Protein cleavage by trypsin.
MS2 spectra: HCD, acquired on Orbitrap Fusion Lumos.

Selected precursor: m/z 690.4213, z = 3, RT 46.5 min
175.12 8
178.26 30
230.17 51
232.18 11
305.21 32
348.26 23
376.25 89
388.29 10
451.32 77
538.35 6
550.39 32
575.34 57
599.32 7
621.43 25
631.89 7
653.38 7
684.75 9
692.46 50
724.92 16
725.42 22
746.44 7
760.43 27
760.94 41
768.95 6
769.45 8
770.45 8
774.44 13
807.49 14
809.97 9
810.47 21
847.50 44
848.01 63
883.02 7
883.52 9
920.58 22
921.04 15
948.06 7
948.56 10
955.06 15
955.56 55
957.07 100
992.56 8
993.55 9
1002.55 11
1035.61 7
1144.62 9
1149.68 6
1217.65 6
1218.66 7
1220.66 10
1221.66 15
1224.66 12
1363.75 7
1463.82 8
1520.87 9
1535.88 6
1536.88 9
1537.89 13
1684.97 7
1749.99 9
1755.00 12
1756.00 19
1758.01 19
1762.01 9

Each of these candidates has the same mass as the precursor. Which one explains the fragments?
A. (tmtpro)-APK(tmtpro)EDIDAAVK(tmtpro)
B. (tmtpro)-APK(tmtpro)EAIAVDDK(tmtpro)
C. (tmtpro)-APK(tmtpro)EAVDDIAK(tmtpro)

Which one? A, (tmtpro)-APK(tmtpro)EDIDAAVK(tmtpro).

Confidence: very strong
Ion assignments:
intact tag 305.21
a1 348.26
b1 376.25
y1 451.32
y2 550.39
b5 2+ 575.34
y3 621.43
b6 2+ 631.89
y4 692.46
b8 2+ 724.92
b8 2+ isotope 725.42
b9 2+ 760.43
b9 2+ isotope 760.94
internal PK(tmtpro)ED 774.44
y5 807.49
b10 2+ 809.97
y10 2+ 847.50
y10 2+ isotope 848.01
y6 920.58
internal PK(tmtpro)EDID 1002.55
y7 1035.61
b5 1149.68